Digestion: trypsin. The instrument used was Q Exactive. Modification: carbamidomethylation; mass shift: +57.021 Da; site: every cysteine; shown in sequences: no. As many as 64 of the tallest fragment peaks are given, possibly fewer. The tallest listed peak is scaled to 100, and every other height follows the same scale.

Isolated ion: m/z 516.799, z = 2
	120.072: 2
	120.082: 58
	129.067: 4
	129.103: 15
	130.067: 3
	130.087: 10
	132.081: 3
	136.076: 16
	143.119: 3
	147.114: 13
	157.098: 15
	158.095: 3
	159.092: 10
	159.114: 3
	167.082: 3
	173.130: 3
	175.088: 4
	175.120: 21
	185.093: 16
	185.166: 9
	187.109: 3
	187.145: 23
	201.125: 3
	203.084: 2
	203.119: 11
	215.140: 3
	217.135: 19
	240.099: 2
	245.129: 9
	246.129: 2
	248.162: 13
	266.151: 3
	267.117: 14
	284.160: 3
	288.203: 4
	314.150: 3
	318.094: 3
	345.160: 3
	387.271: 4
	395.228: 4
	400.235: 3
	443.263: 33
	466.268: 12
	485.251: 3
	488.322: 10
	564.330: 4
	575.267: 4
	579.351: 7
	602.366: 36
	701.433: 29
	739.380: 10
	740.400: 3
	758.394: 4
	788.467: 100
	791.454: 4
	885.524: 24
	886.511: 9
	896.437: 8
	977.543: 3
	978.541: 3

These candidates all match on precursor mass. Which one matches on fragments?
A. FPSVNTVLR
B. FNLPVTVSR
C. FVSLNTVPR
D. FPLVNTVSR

FPSVNTVLR (A).

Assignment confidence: very high, 99%
Matched peaks: y1 +R at 175.120, y2 +L at 288.203, y3 +V at 387.271, y4 +T at 488.322, y5 +N at 602.366, y6 +V at 701.433, y7 +S at 788.467, y8 +P at 885.524, y8++ at 443.263, b2 +FP at 245.129, y1-NH3 at 158.095, b3-H2O at 314.150, a2 at 217.135, internal-PS-CO at 157.098, internal-SV-CO at 159.114, internal-PS-H2O at 167.082, internal-TV-CO at 173.130, internal-PS at 185.093, internal-SV at 187.109, internal-TV at 201.125, internal-PSV-H2O at 266.151, internal-PSV at 284.160, Imm-F at 120.082